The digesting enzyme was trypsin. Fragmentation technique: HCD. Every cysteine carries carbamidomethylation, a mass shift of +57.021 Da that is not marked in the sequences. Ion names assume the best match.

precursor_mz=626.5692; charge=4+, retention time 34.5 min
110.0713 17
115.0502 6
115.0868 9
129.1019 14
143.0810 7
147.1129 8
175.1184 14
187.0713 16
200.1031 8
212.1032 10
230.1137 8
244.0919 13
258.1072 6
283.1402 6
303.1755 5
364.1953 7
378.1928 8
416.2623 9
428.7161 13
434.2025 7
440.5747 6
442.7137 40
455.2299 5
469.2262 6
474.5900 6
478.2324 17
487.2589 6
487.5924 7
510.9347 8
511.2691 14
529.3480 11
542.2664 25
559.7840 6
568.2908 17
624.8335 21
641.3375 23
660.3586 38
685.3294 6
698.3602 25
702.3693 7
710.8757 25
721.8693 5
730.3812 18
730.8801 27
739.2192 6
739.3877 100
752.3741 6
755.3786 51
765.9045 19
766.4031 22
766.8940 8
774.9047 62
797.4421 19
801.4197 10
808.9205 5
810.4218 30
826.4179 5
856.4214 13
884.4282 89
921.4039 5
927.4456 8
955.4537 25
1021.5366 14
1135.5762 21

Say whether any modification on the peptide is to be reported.
No modifications to list.

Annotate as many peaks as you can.
m/z 175.1184: y1+ +R
m/z 303.1755: y2+ +Q
m/z 416.2623: y3+ +L
m/z 529.3480: y4+ +L
m/z 797.4421: y6+ +HM
m/z 1021.5366: y8+ +HS
m/z 511.2691: y8++
m/z 1135.5762: y9+ +N
m/z 568.2908: y9++
m/z 624.8335: y10++ +I
m/z 660.3586: y11++ +A
m/z 440.5747: y11+++
m/z 710.8757: y12++ +T
m/z 739.3877: y13++ +G
m/z 774.9047: y14++ +A
m/z 810.4218: y15++ +A
m/z 200.1031: b2+ +AQ
m/z 542.2664: b5+ +RAD
m/z 641.3375: b6+ +V
m/z 698.3602: b7+ +G
m/z 755.3786: b8+ +G
m/z 378.1928: b8++
m/z 884.4282: b9+ +E
m/z 442.7137: b9++
m/z 955.4537: b10+ +A
m/z 478.2324: b10++
m/z 559.7840: y9-NH3++
m/z 702.3693: y12-NH3++
m/z 730.3812: y13-H2O++
m/z 730.8801: y13-NH3++
m/z 765.9045: y14-H2O++
m/z 766.4031: y14-NH3++
m/z 801.4197: y15-H2O++
m/z 434.2025: b9-NH3++
m/z 469.2262: b10-H2O++
m/z 856.4214: a9+
m/z 115.0502: int GG
m/z 115.0868: int AA-CO
m/z 143.0810: int AA
m/z 187.0713: int AD
m/z 212.1032: int AGT-H2O
m/z 230.1137: int AGT
m/z 244.0919: int GGE
m/z 258.1072: int GEA
m/z 110.0713: immonium H

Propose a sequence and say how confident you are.
* AQRADVGGEAAGTAINHSHMLLQR, 99%